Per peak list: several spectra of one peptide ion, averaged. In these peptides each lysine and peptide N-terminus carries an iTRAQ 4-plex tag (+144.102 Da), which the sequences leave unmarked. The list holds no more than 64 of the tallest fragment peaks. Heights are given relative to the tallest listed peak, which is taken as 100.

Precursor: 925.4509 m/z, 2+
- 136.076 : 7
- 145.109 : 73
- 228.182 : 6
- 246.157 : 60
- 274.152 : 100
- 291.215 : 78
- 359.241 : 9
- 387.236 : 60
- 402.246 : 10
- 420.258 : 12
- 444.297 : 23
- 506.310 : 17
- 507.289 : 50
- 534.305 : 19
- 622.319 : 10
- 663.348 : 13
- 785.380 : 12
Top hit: ELFETDSVYDSEK
Certainty: 99%
Modifications: only the fixed ones; Molecular formula: C76[13C]6H124N16[15N]2O30; Share of listed intensity explained: 95%; Bonds covered: 9 of 12; Protein: Chaperonin 60 subunit alpha 1, chloroplastic (CPN60A1, P21238); Protein positions: 396-408; Order taken from the database: T5-V8
Fragment matches:
imm Y: 136.08
intact tag: 145.11
a1: 246.16
b1: 274.15
y1: 291.22
a2: 359.24
b2: 387.24
y2-H2O: 402.25
y2: 420.26
a3: 506.31
y3: 507.29
b3: 534.31
y4: 622.32
b4: 663.35
y5: 785.38

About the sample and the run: The biological source of the sample is Arabidopsis thaliana. For these spectra the fragmentation method was HCD.